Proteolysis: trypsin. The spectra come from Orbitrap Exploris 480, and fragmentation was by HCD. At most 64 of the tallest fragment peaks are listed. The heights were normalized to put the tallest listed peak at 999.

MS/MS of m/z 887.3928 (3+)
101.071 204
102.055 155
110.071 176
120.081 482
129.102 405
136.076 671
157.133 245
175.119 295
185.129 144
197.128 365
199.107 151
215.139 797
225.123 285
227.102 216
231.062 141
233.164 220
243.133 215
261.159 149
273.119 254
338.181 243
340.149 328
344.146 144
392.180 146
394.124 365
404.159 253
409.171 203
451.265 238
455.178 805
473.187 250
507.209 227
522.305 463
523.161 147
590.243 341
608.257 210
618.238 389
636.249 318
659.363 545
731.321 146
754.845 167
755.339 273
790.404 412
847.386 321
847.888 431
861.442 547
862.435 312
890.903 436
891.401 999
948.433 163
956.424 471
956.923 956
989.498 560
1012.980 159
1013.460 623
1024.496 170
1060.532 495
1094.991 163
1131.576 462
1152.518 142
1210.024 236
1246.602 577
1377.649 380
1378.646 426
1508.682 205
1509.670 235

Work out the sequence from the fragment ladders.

Charge 3+ and m/z 887.3928 put the neutral mass of the precursor at 2659.157 Da.

Series: y; read from: C-terminus; start: water plus a proton (19.018):
y1 175.119: +156.101 = R
y2 338.181: +163.062 = Y
y3 451.265: +113.084 = L/I
y4 522.305: +71.040 = A
y5 659.363: +137.058 = H
y6 790.404: +131.041 = M
y7 861.442: +71.038 = A
y8 989.498: +128.056 = Q
y9 1060.532: +71.034 = A
y10 1131.576: +71.044 = A
y11 1246.602: +115.026 = D
y12 1377.649: +131.047 = M
y13 1508.682: +131.033 = M
From the end of the y ladder to the whole peptide (MH+): 1151.48 = a stretch that the mass alone does not identify

b series, read from the N-terminus, beginning at a proton (1.007):
b2 243.133: +242.126 = perhaps E + L/I, or K + N (order unknown)
b4 473.187: +230.054 = tentatively D + D
b5 636.249: +163.062 = Y

From b 636.249, y 1508.682 and the neutral mass: 516.24 = a stretch that the mass alone does not identify

Reading, N- to C-terminus: [gap 242.126][gap 230.054]Y[gap 516.24]MMDAAQAMHALYR (unresolved stretches are given as masses). Leu and Ile weigh the same, so both are written L.

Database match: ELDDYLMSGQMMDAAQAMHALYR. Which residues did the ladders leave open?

- EL: calculated 242.127, observed 242.126
- DD: calculated 230.054, observed 230.054
- LMSGQ: calculated 516.237, observed 516.24
Calculated mass 2659.154 Da; observed 2659.157 Da.

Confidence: confident, 99%
Annotated peaks:
- imm Q, 101.071
- a1, 102.055
- imm H, 110.071
- imm Y, 136.076
- int. AL-CO, 157.133
- y1, 175.119
- int. AL, 185.129
- a2, 215.139
- b2-H2O, 225.123
- int. DD, 231.062
- b2, 243.133
- int. SGQ, 273.119
- y2, 338.181
- b3-H2O, 340.149
- int. LDD, 344.146
- int. DYL, 392.180
- int. DDY, 394.124
- int. MSGQ, 404.159
- y3, 451.265
- b4-H2O, 455.178
- b4, 473.187
- int. LDDY, 507.209
- y4, 522.305
- a5, 608.257
- b5-H2O, 618.238
- b5, 636.249
- y5, 659.363
- b6-H2O, 731.321
- y13^2+, 754.845
- y6, 790.404
- y15^2+, 847.386
- y15^2+ iso1, 847.888
- y7, 861.442
- y16^2+, 890.903
- y17^2+, 956.424
- y17^2+ iso1, 956.923
- y8, 989.498
- y9, 1060.532
- y10, 1131.576
- y11, 1246.602
- y12, 1377.649
- y12 iso1, 1378.646
- y13, 1508.682